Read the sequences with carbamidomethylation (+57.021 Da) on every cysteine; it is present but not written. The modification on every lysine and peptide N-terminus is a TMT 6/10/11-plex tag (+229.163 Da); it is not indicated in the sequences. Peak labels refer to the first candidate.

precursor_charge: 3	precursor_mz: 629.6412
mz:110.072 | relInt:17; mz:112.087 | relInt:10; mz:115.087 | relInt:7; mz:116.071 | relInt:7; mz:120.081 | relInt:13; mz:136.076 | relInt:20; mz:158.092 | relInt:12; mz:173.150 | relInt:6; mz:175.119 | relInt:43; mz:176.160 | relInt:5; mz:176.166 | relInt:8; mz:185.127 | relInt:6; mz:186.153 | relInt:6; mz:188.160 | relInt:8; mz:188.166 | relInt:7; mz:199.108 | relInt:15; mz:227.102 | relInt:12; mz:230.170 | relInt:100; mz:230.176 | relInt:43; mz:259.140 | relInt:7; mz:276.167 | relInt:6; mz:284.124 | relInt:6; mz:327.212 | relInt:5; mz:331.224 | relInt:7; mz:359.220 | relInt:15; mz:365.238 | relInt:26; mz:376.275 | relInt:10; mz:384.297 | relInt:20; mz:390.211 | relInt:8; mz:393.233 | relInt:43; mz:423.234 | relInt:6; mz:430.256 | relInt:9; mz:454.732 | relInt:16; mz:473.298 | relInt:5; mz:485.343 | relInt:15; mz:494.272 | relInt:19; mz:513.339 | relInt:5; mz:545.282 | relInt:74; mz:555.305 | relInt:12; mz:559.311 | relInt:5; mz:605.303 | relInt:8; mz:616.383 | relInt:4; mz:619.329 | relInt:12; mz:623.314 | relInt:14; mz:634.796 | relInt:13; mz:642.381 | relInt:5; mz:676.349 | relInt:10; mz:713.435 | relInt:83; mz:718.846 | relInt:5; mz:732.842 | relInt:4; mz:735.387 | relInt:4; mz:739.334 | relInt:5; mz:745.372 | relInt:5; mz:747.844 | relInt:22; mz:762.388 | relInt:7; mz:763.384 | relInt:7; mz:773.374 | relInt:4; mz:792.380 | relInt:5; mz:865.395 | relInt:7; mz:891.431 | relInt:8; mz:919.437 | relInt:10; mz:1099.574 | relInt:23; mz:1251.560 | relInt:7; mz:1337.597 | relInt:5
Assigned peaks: {"R-NH3 immonium": 112.087, "F immonium": 120.081, "Y immonium": 136.076, "y(1)-NH3": 158.092, "y(1)": 175.119, "cleaved tag": 230.170, "y(2)-NH3": 259.140, "y(2)": 276.167, "PEG internal": 284.124, "a(1)": 365.238, "y(6)++": 390.211, "b(1)": 393.233, "y(3)": 423.234, "y(7)++": 454.732, "y(4)": 494.272, "y(5)-H2O": 605.303, "b(3)": 619.329, "y(5)": 623.314, "y(11)++": 634.796, "b(4)": 676.349, "b(11)++": 732.842, "a(5)": 735.387, "y(13)-NH3++": 739.334, "b(5)-H2O": 745.372, "y(13)++": 747.844, "y(6)-NH3": 762.388, "b(5)": 763.384, "y(7)-NH3": 891.431, "y(11)-NH3": 1251.560}
Ranked matches:
1. YPEGSSEEREAFTR | 99%
Formula: C78[13C]4H124N21[15N]O29; Species: Homo sapiens; Order not shown by the fragments: P2-E3, S6-E7

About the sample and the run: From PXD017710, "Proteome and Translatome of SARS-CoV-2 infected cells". Sample species: Homo sapiens. Recorded for this sample: run type: fraction series; material: cells; fraction: 2. The proteins underwent trypsin digestion. These are HCD spectra acquired on Q Exactive HF.